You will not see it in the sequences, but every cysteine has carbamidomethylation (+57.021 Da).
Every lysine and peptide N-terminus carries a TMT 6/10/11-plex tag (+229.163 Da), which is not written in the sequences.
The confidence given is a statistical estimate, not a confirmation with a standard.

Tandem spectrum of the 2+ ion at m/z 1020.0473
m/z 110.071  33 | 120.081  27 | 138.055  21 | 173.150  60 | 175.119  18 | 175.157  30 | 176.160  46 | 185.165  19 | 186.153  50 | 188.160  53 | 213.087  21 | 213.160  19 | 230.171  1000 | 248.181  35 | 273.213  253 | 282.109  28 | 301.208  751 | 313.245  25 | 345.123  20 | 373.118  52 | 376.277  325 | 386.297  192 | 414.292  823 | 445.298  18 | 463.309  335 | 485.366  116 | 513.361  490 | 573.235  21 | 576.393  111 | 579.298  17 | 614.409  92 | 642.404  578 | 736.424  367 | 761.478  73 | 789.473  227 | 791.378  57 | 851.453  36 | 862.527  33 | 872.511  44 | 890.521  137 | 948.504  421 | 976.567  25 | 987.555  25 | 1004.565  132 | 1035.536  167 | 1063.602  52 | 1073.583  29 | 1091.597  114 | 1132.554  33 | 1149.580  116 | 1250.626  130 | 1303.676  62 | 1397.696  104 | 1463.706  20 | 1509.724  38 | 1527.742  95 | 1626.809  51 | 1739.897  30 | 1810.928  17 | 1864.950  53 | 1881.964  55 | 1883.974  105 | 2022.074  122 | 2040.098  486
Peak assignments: 376.277: y1 | 463.309: y2 | 576.393: y3 | 736.424: y4 | 851.453: y5 | 948.504: y6 | 1035.536: y7 | 1149.580: y8 | 1250.626: y9 | 1397.696: y10 | 301.208: b1 | 414.292: b2 | 513.361: b3 | 642.404: b4 | 789.473: b5 | 890.521: b6 | 1004.565: b7 | 1091.597: b8 | 1303.676: b10 | 1463.706: b11 | 445.298: y2-H2O | 1132.554: y8-NH3 | 1509.724: y11-NH3 | 872.511: b6-H2O | 1073.583: b8-H2O | 273.213: a1 | 386.297: a2 | 485.366: a3 | 614.409: a4 | 761.478: a5 | 862.527: a6 | 976.567: a7 | 1063.602: a8 | 185.165: LV-CO internal | 213.087: PD internal | 213.160: LV internal | 373.118: PDC internal | 573.235: PDCLS internal | 120.081: F immonium | 230.171: tag ion
Putative peptide: ALVEFTNSPDCLSK [confident, 99%]
Modified residues: only the fixed ones; Chemical formula: C84[13C]8H149N19[15N]2O28S; Mass error: -0.5 ppm; Matched intensity: 83%; Bond coverage: 13 of 13; Protein: Exportin-7 (XPO7, Q9UIA9); Species: Homo sapiens; Precursor neutral mass: 2038.080 Da; Order not shown by the fragments: none

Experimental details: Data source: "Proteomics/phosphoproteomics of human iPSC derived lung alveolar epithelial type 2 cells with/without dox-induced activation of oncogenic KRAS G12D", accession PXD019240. The origin of the sample is Homo sapiens. Cleaved with trypsin. Measurements were performed with Q Exactive HF-X as the instrument. Note that fragments of known charge are reported as if singly charged.